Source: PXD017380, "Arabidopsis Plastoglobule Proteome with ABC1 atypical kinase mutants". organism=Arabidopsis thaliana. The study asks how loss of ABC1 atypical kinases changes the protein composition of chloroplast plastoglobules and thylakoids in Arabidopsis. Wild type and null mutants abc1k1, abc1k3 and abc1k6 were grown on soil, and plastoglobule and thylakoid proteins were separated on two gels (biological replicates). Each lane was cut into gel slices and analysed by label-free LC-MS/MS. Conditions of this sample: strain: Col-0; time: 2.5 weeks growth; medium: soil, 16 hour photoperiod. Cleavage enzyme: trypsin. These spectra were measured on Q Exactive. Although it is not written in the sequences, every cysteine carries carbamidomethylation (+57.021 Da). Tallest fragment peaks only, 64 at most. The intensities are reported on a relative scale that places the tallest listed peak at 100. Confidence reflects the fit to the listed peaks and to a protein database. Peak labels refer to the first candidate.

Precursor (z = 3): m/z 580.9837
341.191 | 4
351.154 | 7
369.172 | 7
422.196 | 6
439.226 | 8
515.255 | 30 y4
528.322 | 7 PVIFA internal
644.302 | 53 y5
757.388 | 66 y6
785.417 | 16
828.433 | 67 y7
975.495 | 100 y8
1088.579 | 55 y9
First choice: GNITAPVIFALENEPR, 0.90
PTMs: none
Monoisotopic mass: 1739.9206 Da
Intensity explained: 89%
Bond coverage: 6 of 15
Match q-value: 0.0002
Residues the ladder does not order: G1-V7, N13-R16